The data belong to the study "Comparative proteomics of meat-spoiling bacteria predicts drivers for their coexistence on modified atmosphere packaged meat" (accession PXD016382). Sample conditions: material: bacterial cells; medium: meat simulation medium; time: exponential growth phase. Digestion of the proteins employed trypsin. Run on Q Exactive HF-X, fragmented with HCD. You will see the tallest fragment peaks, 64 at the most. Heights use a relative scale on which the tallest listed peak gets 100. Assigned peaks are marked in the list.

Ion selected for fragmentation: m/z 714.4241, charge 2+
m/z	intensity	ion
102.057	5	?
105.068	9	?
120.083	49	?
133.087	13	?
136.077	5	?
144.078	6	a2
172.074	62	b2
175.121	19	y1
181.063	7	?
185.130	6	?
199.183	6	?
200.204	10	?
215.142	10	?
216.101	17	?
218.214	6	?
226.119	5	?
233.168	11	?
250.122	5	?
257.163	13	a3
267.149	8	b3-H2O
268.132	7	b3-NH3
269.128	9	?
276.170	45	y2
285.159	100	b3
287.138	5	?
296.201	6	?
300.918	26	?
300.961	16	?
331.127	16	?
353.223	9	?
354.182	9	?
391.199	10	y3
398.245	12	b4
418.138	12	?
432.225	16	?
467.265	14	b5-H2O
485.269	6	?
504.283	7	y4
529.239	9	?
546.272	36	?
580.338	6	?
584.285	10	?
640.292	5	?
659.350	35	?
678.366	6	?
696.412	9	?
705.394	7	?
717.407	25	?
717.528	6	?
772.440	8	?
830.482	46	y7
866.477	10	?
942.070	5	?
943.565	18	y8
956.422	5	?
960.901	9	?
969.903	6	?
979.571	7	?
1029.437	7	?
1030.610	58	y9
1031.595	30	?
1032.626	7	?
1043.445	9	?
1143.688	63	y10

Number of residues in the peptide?
A total of 13 residues.

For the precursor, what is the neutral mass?
1426.834 Da, from (m/z − 1.00728) × 2.

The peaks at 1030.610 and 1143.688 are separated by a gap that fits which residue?
Gap 113.078: leucine or isoleucine (L/I), residue mass 113.084.

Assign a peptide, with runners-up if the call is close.
NGILSILNVIDTR
Posterior probability: 99%

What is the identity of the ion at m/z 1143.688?
The peak at m/z 1143.688 belongs to y10, i.e. the last 10 residues (LSILNVIDTR), charge 1+.

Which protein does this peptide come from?
Universal stress protein (KII88_08655, A0AB35G1F1, Leuconostoc gelidum), residues 35 to 47.

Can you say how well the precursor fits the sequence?
Theoretical m/z = 714.4145, thus error = +13.5 ppm.

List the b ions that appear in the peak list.
b2, b3 and b4.